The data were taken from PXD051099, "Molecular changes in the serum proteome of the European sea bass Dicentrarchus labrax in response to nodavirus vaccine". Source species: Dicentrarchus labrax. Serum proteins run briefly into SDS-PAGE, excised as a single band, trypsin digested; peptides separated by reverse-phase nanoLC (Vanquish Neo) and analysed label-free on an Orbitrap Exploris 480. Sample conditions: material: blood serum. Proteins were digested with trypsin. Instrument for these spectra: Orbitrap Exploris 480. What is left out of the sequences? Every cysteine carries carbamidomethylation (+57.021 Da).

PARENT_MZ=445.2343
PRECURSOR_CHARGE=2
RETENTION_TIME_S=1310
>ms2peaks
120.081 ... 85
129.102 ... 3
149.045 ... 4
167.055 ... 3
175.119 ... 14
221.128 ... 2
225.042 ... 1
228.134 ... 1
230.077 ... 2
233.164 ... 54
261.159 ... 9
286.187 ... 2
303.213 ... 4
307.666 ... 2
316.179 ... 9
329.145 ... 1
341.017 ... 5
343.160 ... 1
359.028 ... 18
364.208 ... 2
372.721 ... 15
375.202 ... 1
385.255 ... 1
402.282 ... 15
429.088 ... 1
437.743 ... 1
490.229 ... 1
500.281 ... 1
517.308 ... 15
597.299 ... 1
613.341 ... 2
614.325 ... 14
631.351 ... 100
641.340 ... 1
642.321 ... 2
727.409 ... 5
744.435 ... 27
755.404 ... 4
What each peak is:
641.340,y(5)
129.102,y(1)-H2O
221.128,a(2)
120.081,imm F
Possible peptides:
1. TFM[Oxidation]IHPK - 60%